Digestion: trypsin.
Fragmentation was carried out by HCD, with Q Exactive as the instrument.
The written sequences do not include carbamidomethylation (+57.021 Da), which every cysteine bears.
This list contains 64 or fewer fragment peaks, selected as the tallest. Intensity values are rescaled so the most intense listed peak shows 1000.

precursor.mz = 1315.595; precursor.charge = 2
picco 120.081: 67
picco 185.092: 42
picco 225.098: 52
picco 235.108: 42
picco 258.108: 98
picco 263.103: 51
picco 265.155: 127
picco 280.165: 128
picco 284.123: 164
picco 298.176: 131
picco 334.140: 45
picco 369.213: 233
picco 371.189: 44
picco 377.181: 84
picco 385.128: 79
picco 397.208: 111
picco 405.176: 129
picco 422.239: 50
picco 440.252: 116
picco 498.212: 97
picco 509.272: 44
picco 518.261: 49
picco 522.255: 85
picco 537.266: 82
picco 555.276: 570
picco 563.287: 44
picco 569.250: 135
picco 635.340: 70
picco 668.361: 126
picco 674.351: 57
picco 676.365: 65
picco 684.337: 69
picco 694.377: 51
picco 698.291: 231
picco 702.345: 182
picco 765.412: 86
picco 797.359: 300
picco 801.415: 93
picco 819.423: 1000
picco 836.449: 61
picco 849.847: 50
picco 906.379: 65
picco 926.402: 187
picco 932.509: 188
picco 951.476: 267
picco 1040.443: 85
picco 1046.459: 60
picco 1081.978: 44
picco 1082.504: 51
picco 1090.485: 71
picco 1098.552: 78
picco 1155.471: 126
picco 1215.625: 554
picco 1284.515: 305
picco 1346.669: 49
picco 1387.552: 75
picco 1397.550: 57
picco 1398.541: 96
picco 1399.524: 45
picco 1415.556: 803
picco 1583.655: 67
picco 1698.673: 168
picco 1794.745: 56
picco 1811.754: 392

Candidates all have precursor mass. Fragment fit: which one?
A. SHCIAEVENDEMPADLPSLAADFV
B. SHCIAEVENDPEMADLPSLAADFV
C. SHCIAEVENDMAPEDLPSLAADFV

Chosen: A (SHCIAEVENDEMPADLPSLAADFV).

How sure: near certain
Ions assigned: 120.081 is imm F | 185.092 is internal-PS | 225.098 is b2+ | 235.108 is internal-DF-CO | 258.108 is internal-AAD | 263.103 is internal-DF | 265.155 is y2+ | 280.165 is internal-LPS-H2O | 284.123 is internal-PAD | 298.176 is internal-LPS | 334.140 is internal-ADF | 369.213 is internal-PSLA | 371.189 is internal-LAAD | 385.128 is b3+ | 397.208 is internal-PADL | 405.176 is internal-AADF | 440.252 is internal-PSLAA | 498.212 is b4+ | 522.255 is y5+ | 555.276 is internal-PSLAAD | 569.250 is b5+ | 635.340 is y6+ | 698.291 is b6+ | 797.359 is b7+ | 801.415 is y8-H2O+ | 819.423 is y8+ | 849.847 is b15++ | 906.379 is b16++ | 926.402 is b8+ | 932.509 is y9+ | 1040.443 is b9+ | 1046.459 is b19-NH3++ | 1081.978 is b20-NH3++ | 1090.485 is b20++ | 1155.471 is b10+ | 1215.625 is y12+ | 1284.515 is b11+ | 1346.669 is y13+ | 1387.552 is a12+ | 1397.550 is b12-H2O+ | 1398.541 is b12-NH3+ | 1415.556 is b12+ | 1583.655 is b14+ | 1698.673 is b15+ | 1794.745 is b16-NH3+ | 1811.754 is b16+